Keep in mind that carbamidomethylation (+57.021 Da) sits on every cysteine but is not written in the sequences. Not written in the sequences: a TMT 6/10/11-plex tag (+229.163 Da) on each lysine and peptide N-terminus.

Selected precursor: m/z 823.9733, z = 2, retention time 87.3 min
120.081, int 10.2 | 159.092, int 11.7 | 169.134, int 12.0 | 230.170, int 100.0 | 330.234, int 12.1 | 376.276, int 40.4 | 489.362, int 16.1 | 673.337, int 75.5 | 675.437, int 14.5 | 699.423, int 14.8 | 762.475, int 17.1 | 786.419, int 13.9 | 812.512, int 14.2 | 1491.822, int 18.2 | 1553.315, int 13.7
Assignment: QAEDIVSWLK (secure, 99%)
Modified residues: only the fixed ones; Chemical formula: C70[13C]8H125N15[15N]2O21; Explained intensity: 78%; Bonds covered: 6 of 9; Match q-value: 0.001; Protein: Protein disulfide-isomerase (p4hb, A0A0R4IPV5); Position in protein: 119-128; Organism: Danio rerio; Observed mass: 1645.932 Da
Annotated peaks: {"159.09": "W immonium", "230.17": "tag ion", "330.23": "a1", "376.28": "y1", "489.36": "y2", "673.34": "b4", "675.44": "y3", "762.48": "y4", "786.42": "b5"}

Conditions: Species: Danio rerio. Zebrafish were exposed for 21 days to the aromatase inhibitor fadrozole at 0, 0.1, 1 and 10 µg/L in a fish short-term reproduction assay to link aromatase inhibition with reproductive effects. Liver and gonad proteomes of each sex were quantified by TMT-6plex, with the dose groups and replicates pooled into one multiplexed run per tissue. Experimental condition: material: liver; time: 21 days exposure. Digestion: trypsin. Data were collected on Q Exactive.